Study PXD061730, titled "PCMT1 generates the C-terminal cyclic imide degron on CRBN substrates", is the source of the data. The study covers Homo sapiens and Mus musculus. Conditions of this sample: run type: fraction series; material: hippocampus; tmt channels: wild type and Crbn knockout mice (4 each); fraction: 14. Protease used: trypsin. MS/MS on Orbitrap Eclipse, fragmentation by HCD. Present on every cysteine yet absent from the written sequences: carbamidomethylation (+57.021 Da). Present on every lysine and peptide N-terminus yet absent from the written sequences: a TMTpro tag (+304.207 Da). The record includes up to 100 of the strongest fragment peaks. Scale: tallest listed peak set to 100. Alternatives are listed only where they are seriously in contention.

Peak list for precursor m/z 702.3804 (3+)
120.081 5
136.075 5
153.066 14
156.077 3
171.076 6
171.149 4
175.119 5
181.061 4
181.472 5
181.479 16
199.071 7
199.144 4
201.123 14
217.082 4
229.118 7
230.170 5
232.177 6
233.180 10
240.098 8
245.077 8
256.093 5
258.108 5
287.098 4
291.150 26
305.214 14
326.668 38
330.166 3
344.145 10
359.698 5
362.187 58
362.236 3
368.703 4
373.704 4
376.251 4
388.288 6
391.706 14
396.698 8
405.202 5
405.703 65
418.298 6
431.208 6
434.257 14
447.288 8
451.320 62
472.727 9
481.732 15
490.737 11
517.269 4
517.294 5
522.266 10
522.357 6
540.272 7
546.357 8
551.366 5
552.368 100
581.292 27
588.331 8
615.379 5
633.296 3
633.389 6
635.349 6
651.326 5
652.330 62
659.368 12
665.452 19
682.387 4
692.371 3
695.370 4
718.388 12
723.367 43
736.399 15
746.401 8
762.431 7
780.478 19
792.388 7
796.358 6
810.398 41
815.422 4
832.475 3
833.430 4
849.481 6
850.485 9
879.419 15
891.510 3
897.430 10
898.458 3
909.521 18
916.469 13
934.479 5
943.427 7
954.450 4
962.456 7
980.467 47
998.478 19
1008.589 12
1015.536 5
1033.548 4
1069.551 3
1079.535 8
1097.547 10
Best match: EM(ox)AASSTVVEDITK 99%
Theoretical neutral mass: 2104.1219 Da
Mass error: -1.2 ppm
Protein: A-kinase anchor protein 12 (Akap12, Q9WTQ5)
Observed mass: 2104.119 Da
Peaks accounted for:
171.149,int(VV-CO)
199.144,int(VV)
201.123,int(TV)
217.082,int(ED-CO)
229.118,int(VE)
245.077,int(ED)
305.214,cleaved tag
330.166,int(DIT)
344.145,int(VED)
434.257,b1
451.320,y1
517.294,b2-CH4SO
552.368,y2
581.292,b2
588.331,b3-CH4SO
652.330,b3
659.368,b4-CH4SO
665.452,y3
695.370,a4
723.367,b4
746.401,b5-CH4SO
780.478,y4
792.388,b5-H2O
810.398,b5
833.430,b6-CH4SO
879.419,b6-H2O
891.510,y5-H2O
897.430,b6
909.521,y5
934.479,b7-CH4SO
980.467,b7-H2O
998.478,b7
1008.589,y6
1033.548,b8-CH4SO
1069.551,a8
1079.535,b8-H2O
1097.547,b8